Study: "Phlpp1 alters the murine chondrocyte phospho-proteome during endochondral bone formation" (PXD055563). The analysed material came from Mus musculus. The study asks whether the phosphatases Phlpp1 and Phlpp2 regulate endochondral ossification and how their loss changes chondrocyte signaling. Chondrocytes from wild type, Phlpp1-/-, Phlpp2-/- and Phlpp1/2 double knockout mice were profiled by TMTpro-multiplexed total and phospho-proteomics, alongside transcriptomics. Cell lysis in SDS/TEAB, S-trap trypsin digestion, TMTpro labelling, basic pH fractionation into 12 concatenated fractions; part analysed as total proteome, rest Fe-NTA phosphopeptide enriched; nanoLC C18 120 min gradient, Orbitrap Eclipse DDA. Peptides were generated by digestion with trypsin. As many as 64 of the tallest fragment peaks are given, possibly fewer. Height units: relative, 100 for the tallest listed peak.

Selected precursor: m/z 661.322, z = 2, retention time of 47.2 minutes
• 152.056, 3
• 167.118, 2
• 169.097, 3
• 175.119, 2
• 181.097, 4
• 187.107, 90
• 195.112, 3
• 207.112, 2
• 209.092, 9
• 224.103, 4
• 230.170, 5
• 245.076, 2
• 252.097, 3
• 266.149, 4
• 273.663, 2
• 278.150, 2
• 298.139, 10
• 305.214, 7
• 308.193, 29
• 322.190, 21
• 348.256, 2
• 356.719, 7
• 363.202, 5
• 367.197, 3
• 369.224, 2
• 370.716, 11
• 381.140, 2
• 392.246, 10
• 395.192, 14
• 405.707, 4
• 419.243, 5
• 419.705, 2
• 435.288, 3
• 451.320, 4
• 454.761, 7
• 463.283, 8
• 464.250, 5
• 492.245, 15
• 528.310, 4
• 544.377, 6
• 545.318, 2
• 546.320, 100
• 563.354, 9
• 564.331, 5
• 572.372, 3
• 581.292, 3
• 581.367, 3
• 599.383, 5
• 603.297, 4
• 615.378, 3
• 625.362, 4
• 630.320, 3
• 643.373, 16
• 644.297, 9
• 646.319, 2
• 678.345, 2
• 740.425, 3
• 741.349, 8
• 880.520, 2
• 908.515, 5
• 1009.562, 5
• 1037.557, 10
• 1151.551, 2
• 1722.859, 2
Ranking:
#1 [TMTpro]-SAT[Phospho]PPPAEPA, very strong, 99%
Mods: a TMTpro tag on the N-terminus and phosphorylation on T3; Elemental formula: C49[13C]7H90N11[15N]2O21P; Calculated monoisotopic mass: 1320.6287 Da; Explained intensity: 62%; Species: Mus musculus; Precursor neutral mass: 1320.629 Da
Ions assigned: PP-CO internal (167.118), y2-H2O (169.097), y2 (187.107), PP internal (195.112), PPA internal (266.149), y3-H2O (298.139), whole tag (305.214), PPPA internal (363.202), b1 (392.246), PPAE internal (395.192), a2 (435.288), b2 (463.283), PPPAE internal (492.245), b3-H3PO4 (546.320), y6 (581.292), b4-H3PO4 (643.373), b3 (644.297), y7 (678.345), b5-H3PO4 (740.425), b4 (741.349), b7-H3PO4 (908.515), b8-H3PO4 (1037.557)